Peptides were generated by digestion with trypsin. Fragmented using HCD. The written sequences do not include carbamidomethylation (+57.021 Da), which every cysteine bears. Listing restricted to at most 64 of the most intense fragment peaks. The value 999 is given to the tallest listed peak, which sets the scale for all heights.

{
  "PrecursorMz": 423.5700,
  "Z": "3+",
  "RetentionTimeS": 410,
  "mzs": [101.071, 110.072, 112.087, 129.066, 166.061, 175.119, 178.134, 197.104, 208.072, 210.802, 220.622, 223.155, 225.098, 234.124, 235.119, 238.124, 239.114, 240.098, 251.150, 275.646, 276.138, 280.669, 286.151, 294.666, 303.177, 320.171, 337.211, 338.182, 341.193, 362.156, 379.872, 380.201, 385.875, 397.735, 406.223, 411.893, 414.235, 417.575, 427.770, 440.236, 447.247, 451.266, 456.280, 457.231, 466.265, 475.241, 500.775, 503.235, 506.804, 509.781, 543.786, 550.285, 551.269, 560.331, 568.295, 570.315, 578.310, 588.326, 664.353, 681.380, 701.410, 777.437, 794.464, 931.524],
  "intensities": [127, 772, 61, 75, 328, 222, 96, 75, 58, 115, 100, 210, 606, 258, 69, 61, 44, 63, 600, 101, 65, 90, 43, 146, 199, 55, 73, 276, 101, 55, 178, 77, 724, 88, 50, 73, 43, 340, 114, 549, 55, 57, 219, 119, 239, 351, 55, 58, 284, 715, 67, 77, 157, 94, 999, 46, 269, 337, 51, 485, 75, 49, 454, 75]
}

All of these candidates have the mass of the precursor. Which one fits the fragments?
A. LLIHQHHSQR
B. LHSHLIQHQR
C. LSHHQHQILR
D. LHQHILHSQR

B - LHSHLIQHQR.

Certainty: 99%
Matched peaks: 101.071: immonium Q, 110.072: immonium H, 112.087: immonium R-17, 175.119: y1, 197.104: internal HS-28, 220.622: y3^2, 223.155: a2, 225.098: internal HS, 238.124: b4^2, 251.150: b2, 276.138: y4-17^2, 286.151: y2-17, 294.666: b5^2, 303.177: y2, 320.171: b3-18, 338.182: b3, 341.193: y5^2, 362.156: internal HSH, 385.875: y9^3, 397.735: y6^2, 440.236: y3, 447.247: a4, 451.266: internal SHLI, 457.231: b4-18, 466.265: y7^2, 475.241: b4, 500.775: y8-18^2, 509.781: y8^2, 550.285: y4-18, 551.269: y4-17, 560.331: a5, 568.295: y4, 570.315: b5-18, 578.310: y9^2, 588.326: b5, 664.353: y5-17, 681.380: y5, 701.410: b6, 777.437: y6-17, 794.464: y6, 931.524: y7